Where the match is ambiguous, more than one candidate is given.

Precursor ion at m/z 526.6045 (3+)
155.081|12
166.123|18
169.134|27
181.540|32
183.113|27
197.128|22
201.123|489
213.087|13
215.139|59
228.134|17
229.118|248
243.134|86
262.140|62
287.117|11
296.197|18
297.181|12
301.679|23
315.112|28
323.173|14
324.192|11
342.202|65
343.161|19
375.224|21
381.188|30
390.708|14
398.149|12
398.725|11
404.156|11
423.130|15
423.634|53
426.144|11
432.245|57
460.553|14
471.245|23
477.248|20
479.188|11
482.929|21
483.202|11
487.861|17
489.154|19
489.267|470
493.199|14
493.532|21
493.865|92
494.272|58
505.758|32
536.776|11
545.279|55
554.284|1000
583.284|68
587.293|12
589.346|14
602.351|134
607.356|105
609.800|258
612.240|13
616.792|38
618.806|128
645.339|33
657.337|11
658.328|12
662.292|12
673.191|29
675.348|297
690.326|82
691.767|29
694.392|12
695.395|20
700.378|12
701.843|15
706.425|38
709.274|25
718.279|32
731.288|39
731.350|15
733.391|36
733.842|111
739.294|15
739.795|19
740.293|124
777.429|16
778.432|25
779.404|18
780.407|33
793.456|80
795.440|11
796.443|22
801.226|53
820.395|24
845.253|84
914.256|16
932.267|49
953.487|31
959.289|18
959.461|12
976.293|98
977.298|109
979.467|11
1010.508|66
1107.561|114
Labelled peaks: 381.19 -> y3 +N(-17.03)HK | 494.27 -> y4 +L | 607.36 -> y5 +L | 706.43 -> y6 +V | 793.46 -> y7 +S | 953.49 -> y8 +C(+57.02) | 477.25 -> y8++ | 1010.51 -> y9 +G | 505.76 -> y9++ | 1107.56 -> y10 +P | 554.28 -> y10++ | 618.81 -> y11++ +E | 675.35 -> y12++ +L | 229.12 -> b2 +DL | 342.20 -> b3 +L | 471.25 -> b4 +E | 545.28 -> y10-H2O++ | 609.80 -> y11-H2O++ | 324.19 -> b3-H2O | 201.12 -> a2 | 155.08 -> int PG | 215.14 -> int LE-CO | 243.13 -> int LE | 315.11 -> int PGC(+57.02) | 404.16 -> int GC(+57.02)SV
Suggested sequence: DLLEPGC(+57.02)SVLLN(-17.03)HK [leaning]
Measured neutral mass: 1576.792 Da

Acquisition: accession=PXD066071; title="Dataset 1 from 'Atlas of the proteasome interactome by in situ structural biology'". Organism(s): Homo sapiens. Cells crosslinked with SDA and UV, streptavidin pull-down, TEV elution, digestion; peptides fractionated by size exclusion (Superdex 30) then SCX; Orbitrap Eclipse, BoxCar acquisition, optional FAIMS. The sample: treatment: in situ SDA crosslinking with UV; fraction: SEC fraction 9. The digestion used trypsin. Instrument | Orbitrap Eclipse.